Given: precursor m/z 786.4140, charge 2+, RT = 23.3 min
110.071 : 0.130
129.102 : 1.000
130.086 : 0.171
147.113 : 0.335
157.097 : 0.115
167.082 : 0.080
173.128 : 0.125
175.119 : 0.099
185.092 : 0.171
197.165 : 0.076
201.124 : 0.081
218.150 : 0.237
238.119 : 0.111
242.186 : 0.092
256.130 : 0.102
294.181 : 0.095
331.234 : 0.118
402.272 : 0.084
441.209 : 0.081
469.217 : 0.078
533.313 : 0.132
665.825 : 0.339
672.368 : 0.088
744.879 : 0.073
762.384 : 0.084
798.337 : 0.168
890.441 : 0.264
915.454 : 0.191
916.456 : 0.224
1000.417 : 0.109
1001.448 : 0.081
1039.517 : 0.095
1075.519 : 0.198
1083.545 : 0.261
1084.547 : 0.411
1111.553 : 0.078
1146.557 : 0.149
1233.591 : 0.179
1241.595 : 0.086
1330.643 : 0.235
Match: KLPSAGQGANDMALAK [99%]
Monoisotopic mass: 1570.8137 Da
Matched intensity: 66%
Backbone bonds with an ion: 11 of 15
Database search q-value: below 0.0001
Observed mass: 1570.813 Da
Order not fixed by the main ion series: K1-L2, G6-Q7, G8-A9, N10-D11
Identified fragments:
y(1)-H2O	129.102
y(14)^2	665.825
y(1)	147.113
y(9)	890.441
y(2)	218.150
y(14)	1330.643
y(11)	1075.519
y(13)	1233.591
int PS	185.092
y(1)-NH3	130.086
y(12)	1146.557
y(5)	533.313
y(3)	331.234
int PS-CO	157.097
int PSA-H2O	238.119
int PSA	256.130
b(11)	1039.517
b(2)	242.186
b(13)	1241.595
y(7)	762.384
y(4)	402.272
int PSAGQ	441.209
y(2)-NH3	201.124
int PS-H2O	167.082

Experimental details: organism=Homo sapiens. The sample: strain: U2OS; material: cells; genotype: TMEM55B wild type-GFP expression (adenovirus); treatment: sodium arsenite; dose: 300 µM; time: 2 h; extract: GFP pull-down, gel band, chymotrypsin digest. Acquisition: HCD on Orbitrap Fusion Lumos.